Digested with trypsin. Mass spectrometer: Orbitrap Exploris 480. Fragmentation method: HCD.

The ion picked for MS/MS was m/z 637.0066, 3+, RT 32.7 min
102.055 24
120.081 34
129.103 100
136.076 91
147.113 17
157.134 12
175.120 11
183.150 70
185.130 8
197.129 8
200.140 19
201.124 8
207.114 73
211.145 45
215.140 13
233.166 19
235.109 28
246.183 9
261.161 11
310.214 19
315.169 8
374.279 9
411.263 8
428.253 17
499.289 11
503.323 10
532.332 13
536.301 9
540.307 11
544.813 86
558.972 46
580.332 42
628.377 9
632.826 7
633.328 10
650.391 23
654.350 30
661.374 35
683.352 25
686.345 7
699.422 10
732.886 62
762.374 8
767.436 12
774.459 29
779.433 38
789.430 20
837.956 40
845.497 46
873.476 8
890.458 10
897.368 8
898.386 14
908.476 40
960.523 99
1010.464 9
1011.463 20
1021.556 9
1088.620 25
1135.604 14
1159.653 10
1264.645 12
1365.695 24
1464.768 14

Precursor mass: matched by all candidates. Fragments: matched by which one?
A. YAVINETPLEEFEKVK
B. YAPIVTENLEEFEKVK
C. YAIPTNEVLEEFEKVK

B (YAPIVTENLEEFEKVK). Tally of matched b and y ions: 11 for A, 19 for B and 13 for C.

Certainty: 0.99
Identified fragments: {"102.055": "Imm-E", "120.081": "Imm-F", "129.103": "y1-H2O", "136.076": "Imm-Y", "147.113": "y1", "207.114": "a2", "235.109": "b2", "246.183": "y2", "310.214": "int PIV", "374.279": "y3", "411.263": "int PIVT", "503.323": "y4", "540.307": "int PIVTE", "558.972": "y14^3+", "632.826": "y10^2+", "633.328": "y10^2+ M+1", "650.391": "y5", "654.350": "int PIVTEN", "683.352": "y11^2+", "732.886": "y12^2+", "779.433": "y6", "789.430": "y13^2+", "837.956": "y14^2+", "873.476": "y15^2+", "890.458": "y7-H2O", "908.476": "y7", "1021.556": "y8", "1135.604": "y9", "1264.645": "y10", "1365.695": "y11", "1464.768": "y12"}
Probably mixed in: IAKDAIEMLLR, 2+, precursor 636.88. Ions: y1 175.120, b2 185.130, b4 428.253, b5 499.289, y4 532.332, y5 661.374, y6 774.459, y7 845.497, y8 960.523, y9 1088.620, y10 1159.653